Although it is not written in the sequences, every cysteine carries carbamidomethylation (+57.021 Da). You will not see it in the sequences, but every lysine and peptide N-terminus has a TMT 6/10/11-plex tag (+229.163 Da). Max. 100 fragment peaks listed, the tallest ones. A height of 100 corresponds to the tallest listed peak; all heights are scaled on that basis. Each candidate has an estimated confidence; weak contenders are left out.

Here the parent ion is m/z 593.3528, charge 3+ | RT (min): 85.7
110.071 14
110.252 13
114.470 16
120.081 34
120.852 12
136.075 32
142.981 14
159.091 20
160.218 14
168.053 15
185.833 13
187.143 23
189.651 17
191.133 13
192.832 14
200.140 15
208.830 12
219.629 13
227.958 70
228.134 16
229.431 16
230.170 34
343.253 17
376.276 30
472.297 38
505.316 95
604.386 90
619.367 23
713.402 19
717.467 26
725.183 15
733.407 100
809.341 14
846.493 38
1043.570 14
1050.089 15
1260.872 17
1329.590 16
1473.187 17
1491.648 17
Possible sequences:
  IEFNLNTLVEK (99%)
Calculated mass: 1777.0391 Da
Backbone bonds with an ion: 9 of 10
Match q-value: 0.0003
Observed mass: 1777.037 Da
Marked peaks: 376.276 -> y1 +K, 505.316 -> y2 +E, 604.386 -> y3 +V, 717.467 -> y4 +L, 343.253 -> b1 +I, 472.297 -> b2 +E, 619.367 -> b3 +F, 733.407 -> b4 +N, 846.493 -> b5 +L, 1043.570 -> b7-H2O, 200.140 -> internal NL-CO, 228.134 -> internal NL, 120.081 -> imm F, 230.170 -> intact tag

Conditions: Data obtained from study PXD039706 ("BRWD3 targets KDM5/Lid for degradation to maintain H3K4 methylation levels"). Sample species: Drosophila melanogaster. Sample conditions: material: embryos; time: 18-24 h after egg laying; extract: anti-HA immunoprecipitation; mixed conditions: BRWD3-HA IP and Oregon-R control IP, 3 replicates each. Proteolysis: trypsin. These are HCD spectra acquired on Orbitrap Fusion.